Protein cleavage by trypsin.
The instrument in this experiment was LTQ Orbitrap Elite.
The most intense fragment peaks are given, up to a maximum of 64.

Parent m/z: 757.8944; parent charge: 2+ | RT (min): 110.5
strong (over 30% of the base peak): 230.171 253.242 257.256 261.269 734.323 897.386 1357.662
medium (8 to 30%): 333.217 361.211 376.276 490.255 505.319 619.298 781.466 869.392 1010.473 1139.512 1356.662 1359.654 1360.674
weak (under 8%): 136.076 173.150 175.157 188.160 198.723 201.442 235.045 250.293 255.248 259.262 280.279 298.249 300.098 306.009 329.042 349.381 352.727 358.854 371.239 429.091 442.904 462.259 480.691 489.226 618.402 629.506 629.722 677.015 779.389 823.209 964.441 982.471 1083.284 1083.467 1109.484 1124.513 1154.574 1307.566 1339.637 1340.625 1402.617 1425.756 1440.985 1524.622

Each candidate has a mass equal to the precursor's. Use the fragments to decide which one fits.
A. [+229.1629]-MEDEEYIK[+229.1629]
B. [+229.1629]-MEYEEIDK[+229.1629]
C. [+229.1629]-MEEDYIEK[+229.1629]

C ([+229.1629]-MEEDYIEK[+229.1629]). Number of matched b and y ions: 7 for A, 5 for B and 12 for C.

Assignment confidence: 0.99
Ions assigned: {"376.276": "y1", "505.319": "y2", "618.402": "y3", "781.466": "y4", "1154.574": "y7", "361.211": "b1", "490.255": "b2", "619.298": "b3", "734.323": "b4", "897.386": "b5", "1010.473": "b6", "1139.512": "b7", "333.217": "a1", "462.259": "a2", "869.392": "a5", "982.471": "a6", "136.076": "Y immonium", "230.171": "cleaved tag"}